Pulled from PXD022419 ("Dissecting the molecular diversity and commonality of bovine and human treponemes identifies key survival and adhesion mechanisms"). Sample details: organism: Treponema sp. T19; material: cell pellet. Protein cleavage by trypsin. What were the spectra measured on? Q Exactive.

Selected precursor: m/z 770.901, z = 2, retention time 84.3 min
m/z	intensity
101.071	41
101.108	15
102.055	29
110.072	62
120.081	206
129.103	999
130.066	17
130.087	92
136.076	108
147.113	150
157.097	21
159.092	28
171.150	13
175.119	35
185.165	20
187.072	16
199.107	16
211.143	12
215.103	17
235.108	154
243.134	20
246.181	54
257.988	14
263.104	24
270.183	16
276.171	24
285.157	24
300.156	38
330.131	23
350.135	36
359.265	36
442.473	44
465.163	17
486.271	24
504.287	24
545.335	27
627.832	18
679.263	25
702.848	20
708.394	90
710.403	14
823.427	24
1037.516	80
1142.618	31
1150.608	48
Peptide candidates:
1. DFKLDVDYGELVK	0.99
Mods: none | Monoisotopic mass: 1539.7821 Da | Bond coverage: 9 of 12 | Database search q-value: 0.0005
Marked peaks:
101.071	41	unknown
101.108	15	Imm-K
102.055	29	Imm-E
110.072	62	unknown
120.081	206	Imm-F
129.103	999	y1-H2O
130.066	17	unknown
130.087	92	y1-NH3
136.076	108	Imm-Y
147.113	150	y1
157.097	21	unknown
159.092	28	unknown
171.150	13	unknown
175.119	35	unknown
185.165	20	unknown
187.072	16	internal-GE
199.107	16	unknown
211.143	12	unknown
215.103	17	internal-DV
235.108	154	a2
243.134	20	internal-EL
246.181	54	y2
257.988	14	unknown
263.104	24	b2
270.183	16	unknown
276.171	24	internal-FK
285.157	24	unknown
300.156	38	internal-GEL
330.131	23	internal-DVD
350.135	36	internal-YGE
359.265	36	y3
442.473	44	unknown
465.163	17	internal-DYGE
486.271	24	b4-H2O
504.287	24	b4
545.335	27	y5
627.832	18	unknown
679.263	25	unknown
702.848	20	unknown
708.394	90	y6
710.403	14	unknown
823.427	24	y7
1037.516	80	y9
1142.618	31	unknown
1150.608	48	y10